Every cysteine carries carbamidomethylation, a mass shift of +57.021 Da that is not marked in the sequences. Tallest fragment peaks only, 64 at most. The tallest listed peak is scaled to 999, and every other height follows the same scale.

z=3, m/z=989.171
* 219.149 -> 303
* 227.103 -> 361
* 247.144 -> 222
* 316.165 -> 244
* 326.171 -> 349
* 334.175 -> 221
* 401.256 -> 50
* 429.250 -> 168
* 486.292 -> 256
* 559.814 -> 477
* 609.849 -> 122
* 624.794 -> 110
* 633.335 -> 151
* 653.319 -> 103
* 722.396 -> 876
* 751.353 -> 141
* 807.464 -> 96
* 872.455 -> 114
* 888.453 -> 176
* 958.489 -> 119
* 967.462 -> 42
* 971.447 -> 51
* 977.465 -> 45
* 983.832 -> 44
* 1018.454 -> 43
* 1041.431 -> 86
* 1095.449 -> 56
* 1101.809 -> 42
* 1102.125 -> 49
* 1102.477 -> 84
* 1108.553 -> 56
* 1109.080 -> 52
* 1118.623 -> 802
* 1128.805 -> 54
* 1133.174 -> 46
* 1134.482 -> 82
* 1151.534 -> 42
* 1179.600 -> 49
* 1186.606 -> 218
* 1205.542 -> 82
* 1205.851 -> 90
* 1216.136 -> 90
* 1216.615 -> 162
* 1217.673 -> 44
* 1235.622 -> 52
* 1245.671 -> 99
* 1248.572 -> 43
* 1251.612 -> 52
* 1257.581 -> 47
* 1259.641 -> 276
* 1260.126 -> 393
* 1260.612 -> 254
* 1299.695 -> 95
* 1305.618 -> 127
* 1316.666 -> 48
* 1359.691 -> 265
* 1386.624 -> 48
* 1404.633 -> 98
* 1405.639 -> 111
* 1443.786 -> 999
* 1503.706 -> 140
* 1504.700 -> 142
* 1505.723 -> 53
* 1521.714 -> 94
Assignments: 486.292 -> y4, 807.464 -> y7 +AHL, 1118.623 -> y10 +PDV, 559.814 -> y10++, 1217.673 -> y11 +V, 1443.786 -> y13 +PE, 722.396 -> y13++, 1108.553 -> y20++, 1259.641 -> y23++ +SSQ, 1359.691 -> y25++ +SI, 247.144 -> b2 +VF, 334.175 -> b3 +S, 1248.572 -> b11, 1521.714 -> b14 +SSV, 316.165 -> b3-H2O, 429.250 -> b4-H2O, 1404.633 -> b13-H2O, 1405.639 -> b13-NH3, 1503.706 -> b14-H2O, 1504.700 -> b14-NH3, 219.149 -> a2, 227.103 -> internal PE, 326.171 -> internal VPE, 633.335 -> internal PDVAHL
Matches:
#1 VFSISSQNQQESSVPEVPDVAHLPLEK as its M+1 isotope | 90%
Molecular formula: C130H206N34O45; Monoisotopic mass: 2963.4876 Da; Matched intensity: 65%; Backbone bonds with an ion: 10 of 26; Protein: PHD finger protein 20-like protein 1 (PHF20L1, A8MW92); Location: 442-468; Observed mass: 2964.491 Da (M+1 peak)

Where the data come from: The sample originates from Homo sapiens. Experimental condition: strain: U2OS; treatment: untreated; time: 0 h; extract: His10-SUMO-2 conjugate purification (denaturing). Protease: trypsin. Peptide fragmentation: HCD.